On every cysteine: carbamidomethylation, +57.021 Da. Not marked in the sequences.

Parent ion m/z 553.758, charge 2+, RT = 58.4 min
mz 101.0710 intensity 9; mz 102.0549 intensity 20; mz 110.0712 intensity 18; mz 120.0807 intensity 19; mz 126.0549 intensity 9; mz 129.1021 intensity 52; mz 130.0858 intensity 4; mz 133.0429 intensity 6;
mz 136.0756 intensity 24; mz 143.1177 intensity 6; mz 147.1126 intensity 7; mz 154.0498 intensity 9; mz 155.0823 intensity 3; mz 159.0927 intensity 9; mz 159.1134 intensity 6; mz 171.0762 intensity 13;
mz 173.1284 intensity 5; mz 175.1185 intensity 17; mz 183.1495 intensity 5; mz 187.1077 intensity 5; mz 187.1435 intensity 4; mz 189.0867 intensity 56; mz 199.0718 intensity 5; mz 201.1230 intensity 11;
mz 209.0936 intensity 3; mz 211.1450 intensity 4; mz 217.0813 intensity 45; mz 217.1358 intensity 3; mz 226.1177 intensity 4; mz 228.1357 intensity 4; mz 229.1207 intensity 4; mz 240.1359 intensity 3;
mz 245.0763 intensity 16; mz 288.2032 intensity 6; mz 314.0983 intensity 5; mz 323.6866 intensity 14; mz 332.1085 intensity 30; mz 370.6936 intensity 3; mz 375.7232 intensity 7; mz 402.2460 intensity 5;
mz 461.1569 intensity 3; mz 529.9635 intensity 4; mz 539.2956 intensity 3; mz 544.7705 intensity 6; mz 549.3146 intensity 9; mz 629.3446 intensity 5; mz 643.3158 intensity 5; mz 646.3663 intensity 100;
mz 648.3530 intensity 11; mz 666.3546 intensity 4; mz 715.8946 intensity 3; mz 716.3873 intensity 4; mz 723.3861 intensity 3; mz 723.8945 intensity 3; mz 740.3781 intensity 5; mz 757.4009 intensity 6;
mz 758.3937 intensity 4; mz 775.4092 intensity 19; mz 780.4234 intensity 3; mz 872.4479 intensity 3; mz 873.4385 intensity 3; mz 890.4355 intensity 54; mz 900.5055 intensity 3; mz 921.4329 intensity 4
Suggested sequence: SEDEPFNLR [very strong]
Elemental formula: C47H71N13O18
Explained intensity: 58%
Bond coverage: 7 of 8
Observed mass: 1105.501 Da
Cleavage: one end was not made by the enzyme
Annotated peaks: imm E = 102.05, imm F = 120.08, y1 = 175.12, a2 = 189.09, b2-H2O = 199.07, b2 = 217.08, int(NL) = 228.14, int(ED) = 245.08, y2 = 288.20, b3-H2O = 314.10, y5^2 = 323.69, b3 = 332.11, y3 = 402.25, y4 = 549.31, y5-NH3 = 629.34, y5 = 646.37, y6-H2O = 757.40, y6 = 775.41, y7 = 890.44

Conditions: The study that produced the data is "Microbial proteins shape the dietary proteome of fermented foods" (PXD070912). Experimental condition: material: tempeh; extract: SDS lysate, S-Trap tryptic peptides. Protein digestion was performed with trypsin. The mass spectrometer used was Orbitrap Exploris 480, with HCD as the fragmentation method.